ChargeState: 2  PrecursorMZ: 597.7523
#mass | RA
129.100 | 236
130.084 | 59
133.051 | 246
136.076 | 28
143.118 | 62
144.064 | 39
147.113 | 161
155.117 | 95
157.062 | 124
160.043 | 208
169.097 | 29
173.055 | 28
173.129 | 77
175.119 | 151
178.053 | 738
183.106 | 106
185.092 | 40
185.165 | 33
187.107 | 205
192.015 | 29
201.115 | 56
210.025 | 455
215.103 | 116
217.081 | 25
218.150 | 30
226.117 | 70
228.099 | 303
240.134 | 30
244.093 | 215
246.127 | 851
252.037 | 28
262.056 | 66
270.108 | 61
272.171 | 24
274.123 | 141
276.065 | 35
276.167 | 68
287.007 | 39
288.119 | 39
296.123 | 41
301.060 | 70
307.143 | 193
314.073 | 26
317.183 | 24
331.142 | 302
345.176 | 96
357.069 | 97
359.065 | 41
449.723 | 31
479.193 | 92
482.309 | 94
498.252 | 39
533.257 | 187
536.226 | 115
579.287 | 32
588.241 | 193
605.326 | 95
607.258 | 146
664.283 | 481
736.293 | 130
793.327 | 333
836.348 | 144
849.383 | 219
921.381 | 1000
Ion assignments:
m/z 175.119: y1
m/z 536.226: y5
m/z 607.258: y6
m/z 664.283: y7
m/z 793.327: y8
m/z 921.381: y10
m/z 274.123: b2
m/z 331.142: b3
m/z 588.241: b6
m/z 246.127: a2
Assignment: C(cam)LGAEGASC(cam)GGR
Probability correct: 0.99
Modifications: carbamidomethylation on C1 and carbamidomethylation on C9 | Precursor mass error: -1.4 ppm | Share of listed intensity explained: 39% | Neutral mass: 1193.490 Da | Residues the ladder does not order: C1-L2, S8-G11

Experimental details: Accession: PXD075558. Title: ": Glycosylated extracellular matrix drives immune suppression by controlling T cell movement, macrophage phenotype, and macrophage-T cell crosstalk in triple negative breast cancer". The sample was sourced from Homo sapiens. The protease here was trypsin. Tandem mass spectra were obtained on Q Exactive.